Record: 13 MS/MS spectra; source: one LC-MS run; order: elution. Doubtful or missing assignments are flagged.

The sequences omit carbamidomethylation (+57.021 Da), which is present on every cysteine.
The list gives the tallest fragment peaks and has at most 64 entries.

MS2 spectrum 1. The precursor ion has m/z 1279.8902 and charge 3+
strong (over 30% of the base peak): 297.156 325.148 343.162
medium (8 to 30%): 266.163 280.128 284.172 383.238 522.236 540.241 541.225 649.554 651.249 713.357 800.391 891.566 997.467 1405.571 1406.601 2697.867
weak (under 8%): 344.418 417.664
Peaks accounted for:
284.17 y2+
383.24 y3+
713.36 y6+
800.39 y7+
343.16 b3+
266.16 y2-H2O+
325.15 b3-H2O+
540.24 PNNVD internal
Rank 1: ENVAPNNVDNSQINSGSGGTTGSTM[Oxidation]TQDNMSSNEVHK
Assignment confidence: low
Also possible: ENVAPNNVDNSQINSGSGGTTGSTMTQDNM[Oxidation]SSNEVHK (very low)
Positional isomers that this scan does not fully resolve.

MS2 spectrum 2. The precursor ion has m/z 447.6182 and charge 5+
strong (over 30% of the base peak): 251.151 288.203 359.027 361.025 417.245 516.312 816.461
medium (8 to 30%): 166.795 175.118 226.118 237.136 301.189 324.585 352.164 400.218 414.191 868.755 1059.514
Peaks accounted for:
175.12 y1+
288.20 y2+
417.25 y3+
516.31 y4+
816.46 y7+
251.15 b2+
400.22 y3-NH3+
414.19 b7-H2O++
237.14 HV internal
352.16 VHD internal
Rank 1: LHVHDENNECGIGDKVEIR
Assignment confidence: high
Explained intensity: 67%

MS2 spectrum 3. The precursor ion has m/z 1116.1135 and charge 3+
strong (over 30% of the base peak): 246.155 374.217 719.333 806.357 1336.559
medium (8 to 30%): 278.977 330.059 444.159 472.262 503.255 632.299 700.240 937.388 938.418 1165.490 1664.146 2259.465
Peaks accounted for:
246.16 y2+
374.22 y3+
503.26 y4+
632.30 y5+
719.33 y6+
806.36 y7+
937.39 y8+
1165.49 y11+
1336.56 y13+
700.24 b7-NH3+
Rank 1: NASNDQSGEGM[Oxidation]LGAGTGM[Oxidation]DANGNGGNMSSEEQAR
Assignment confidence: high
Explained intensity: 81%

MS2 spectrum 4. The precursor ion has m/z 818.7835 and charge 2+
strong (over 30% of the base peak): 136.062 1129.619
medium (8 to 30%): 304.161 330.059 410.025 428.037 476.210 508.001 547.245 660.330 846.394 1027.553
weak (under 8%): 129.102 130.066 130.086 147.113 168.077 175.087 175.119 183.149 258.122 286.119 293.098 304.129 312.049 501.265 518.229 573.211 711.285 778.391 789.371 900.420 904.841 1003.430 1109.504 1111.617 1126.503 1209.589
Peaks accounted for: no ion series assigned
Rank 1: unknown

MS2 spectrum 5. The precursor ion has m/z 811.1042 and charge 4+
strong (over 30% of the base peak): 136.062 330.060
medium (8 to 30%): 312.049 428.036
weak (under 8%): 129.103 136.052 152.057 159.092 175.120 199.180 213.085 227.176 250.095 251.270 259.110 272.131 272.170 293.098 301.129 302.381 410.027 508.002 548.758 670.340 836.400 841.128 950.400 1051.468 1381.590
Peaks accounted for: no ion series assigned
Rank 1: not identified

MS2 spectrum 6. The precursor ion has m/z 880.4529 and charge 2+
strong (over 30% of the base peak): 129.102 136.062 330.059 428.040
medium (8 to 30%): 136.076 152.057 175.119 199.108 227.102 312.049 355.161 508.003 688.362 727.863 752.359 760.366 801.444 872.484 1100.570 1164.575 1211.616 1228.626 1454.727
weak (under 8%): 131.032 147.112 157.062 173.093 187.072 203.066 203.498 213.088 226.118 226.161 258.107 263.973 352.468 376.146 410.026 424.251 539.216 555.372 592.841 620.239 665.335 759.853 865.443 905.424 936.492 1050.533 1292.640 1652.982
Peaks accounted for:
175.12 y1+
665.34 y5+
752.36 y6+
865.44 y7+
936.49 y8+
1050.53 y9+
1164.58 y10+
1292.64 y11+
759.85 y13++
688.36 y6-CH4SO+
872.48 y8-CH4SO+
1100.57 y10-CH4SO+
1454.73 y13-CH4SO+
Rank 1: KIPEQNNALSM[Oxidation]ELTR
Assignment confidence: high
Explained intensity: 25%

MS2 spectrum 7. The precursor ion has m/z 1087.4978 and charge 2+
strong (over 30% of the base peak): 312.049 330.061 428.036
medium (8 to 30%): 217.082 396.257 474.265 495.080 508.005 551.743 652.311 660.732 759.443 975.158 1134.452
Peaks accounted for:
474.27 y4+
759.44 y7+
217.08 b2+
Rank 1: TDEIDSDANSTHELTAEVAR
Assignment confidence: low

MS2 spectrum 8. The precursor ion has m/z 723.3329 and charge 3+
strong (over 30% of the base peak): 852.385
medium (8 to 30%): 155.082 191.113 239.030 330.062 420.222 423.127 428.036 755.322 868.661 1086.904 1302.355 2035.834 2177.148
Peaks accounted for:
420.22 y4+
755.32 y7+
852.39 y8+
155.08 PG internal
Rank 1: DNASNTQALSGGSIPGYDSTGR
Assignment confidence: low

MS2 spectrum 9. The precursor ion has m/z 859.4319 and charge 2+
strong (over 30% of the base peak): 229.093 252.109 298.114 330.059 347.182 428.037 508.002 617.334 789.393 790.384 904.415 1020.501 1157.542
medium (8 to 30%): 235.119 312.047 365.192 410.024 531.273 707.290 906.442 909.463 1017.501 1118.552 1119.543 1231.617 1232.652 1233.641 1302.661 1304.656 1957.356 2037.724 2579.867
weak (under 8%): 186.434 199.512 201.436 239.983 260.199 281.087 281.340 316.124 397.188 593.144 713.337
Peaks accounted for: no ion series assigned
Rank 1: no reliable match

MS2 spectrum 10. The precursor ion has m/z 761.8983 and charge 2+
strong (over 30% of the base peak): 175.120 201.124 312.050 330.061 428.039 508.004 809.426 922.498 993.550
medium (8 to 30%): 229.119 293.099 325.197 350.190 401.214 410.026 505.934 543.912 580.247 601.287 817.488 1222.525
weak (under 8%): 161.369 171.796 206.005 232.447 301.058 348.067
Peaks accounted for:
175.12 y1+
809.43 y7+
993.55 y9+
229.12 b2+
601.29 b6+
201.12 a2+
Rank 1: DLSDVALSQYAGKR
Assignment confidence: high
Explained intensity: 32%

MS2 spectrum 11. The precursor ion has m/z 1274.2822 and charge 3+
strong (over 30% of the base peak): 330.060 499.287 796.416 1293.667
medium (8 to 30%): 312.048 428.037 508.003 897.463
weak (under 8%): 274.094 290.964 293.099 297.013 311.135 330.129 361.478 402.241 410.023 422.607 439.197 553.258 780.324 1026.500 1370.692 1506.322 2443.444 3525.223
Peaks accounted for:
499.29 y5+
796.42 y8+
897.46 y9+
1026.50 y10+
1293.67 y13+
311.14 b3-H2O+
439.20 b4-H2O+
330.13 AEE internal
553.26 PAEPSA internal
Rank 1: EQAQETETEQKVEEQQAVAEEIPAVETPAEPSAPK
Assignment confidence: low

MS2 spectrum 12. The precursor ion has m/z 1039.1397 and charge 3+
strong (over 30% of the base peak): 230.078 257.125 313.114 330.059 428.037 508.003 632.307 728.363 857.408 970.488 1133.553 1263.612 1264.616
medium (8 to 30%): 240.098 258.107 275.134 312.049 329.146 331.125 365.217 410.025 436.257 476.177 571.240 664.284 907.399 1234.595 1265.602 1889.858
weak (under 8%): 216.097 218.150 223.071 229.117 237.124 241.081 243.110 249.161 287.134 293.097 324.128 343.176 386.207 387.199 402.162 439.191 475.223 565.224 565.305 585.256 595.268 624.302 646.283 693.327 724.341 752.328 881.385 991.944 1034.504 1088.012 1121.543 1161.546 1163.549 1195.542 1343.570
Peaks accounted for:
275.13 y2+
475.22 y4+
565.22 b6+
664.28 b7+
907.40 b9+
257.13 y2-H2O+
258.11 y2-NH3+
585.26 y5-H2O+
476.18 b5-H2O+
646.28 b7-H2O+
Rank 1: YDSGAAVGWVPAPAEETNQQQNQAQAEQQ
Assignment confidence: low

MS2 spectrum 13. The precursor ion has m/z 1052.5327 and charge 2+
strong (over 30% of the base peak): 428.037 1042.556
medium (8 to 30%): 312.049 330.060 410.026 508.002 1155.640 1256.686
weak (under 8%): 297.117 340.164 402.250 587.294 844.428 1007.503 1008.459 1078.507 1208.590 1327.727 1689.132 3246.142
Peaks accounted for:
402.25 y3+
1042.56 y9+
1155.64 y10+
1256.69 y11+
1327.73 y12+
297.12 b3-H2O+
Rank 1: EANALDYATLPESVVEQVR
Assignment confidence: high
Explained intensity: 49%

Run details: Runs appear to be phosphoproteomic analyses (HAMMOC phosphopeptide enrichment) of Klebsiella pneumoniae and a magA-related sample. Phosphopeptide enrichment by HAMMOC; proteomics LC-MS/MS processed with MaxQuant. Cleavage enzyme: trypsin.